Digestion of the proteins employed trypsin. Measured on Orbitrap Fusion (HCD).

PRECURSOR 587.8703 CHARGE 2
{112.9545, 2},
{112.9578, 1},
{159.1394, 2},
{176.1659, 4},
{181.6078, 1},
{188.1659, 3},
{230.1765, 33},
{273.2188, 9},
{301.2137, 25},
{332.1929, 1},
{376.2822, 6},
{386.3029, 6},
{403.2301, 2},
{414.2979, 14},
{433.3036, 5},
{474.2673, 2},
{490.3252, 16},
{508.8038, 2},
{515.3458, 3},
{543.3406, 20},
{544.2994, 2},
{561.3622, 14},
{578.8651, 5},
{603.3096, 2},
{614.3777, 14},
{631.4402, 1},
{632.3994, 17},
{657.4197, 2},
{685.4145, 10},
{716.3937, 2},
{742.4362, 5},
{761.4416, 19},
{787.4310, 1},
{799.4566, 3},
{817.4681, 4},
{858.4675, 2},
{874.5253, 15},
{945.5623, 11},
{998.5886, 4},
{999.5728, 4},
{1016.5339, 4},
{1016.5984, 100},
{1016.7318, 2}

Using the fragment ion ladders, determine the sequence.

Given a precursor m/z of 587.8703 and a charge of 2+, the neutral mass equals 1173.726 Da.

The y ladder begins at 19.018 (water plus a proton) and is read from the C-terminus:
y1 376.2822: +357.2644 = K(+229.16)
y2 433.3036: +57.0214 = G
y3 490.3252: +57.0216 = G
y4 561.3622: +71.0370 = A
y5 632.3994: +71.0372 = A
y6 761.4416: +129.0422 = E
y7 874.5253: +113.0837 = L/I
From the last y ion to the intact peptide (MH+): 300.21 = A with the terminal +229.16

With a proton (1.007) as the starting point, the b ladder from the N-terminus reads:
b1 301.2137: +300.2064 = A with the terminal +229.16
b2 414.2979: +113.0842 = L/I
b3 543.3406: +129.0427 = E
b4 614.3777: +71.0371 = A
b5 685.4145: +71.0368 = A
b6 742.4362: +57.0217 = G
b7 799.4566: +57.0204 = G
From the last b ion to the whole peptide (MH+, less water): 357.27 = K(+229.16)

The matching peptide is (tmt)-AIEAAGGK(tmt); 1173.712 Da is its calculated mass. The steps do not tell L from I, so the letters chosen there are not shown by the ladders.

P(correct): 0.99
Annotation: b1 = 301.2137; b3 = 543.3406; y6 = 761.4416; y5 = 632.3994; y3 = 490.3252; y7 = 874.5253; b4 = 614.3777; y4 = 561.3622; b2 = 414.2979; b5 = 685.4145; a1 = 273.2188; y1 = 376.2822; a2 = 386.3029; y2 = 433.3036; parent-H2O++ = 578.8651; b6 = 742.4362; a3 = 515.3458; b7 = 799.4566; a5 = 657.4197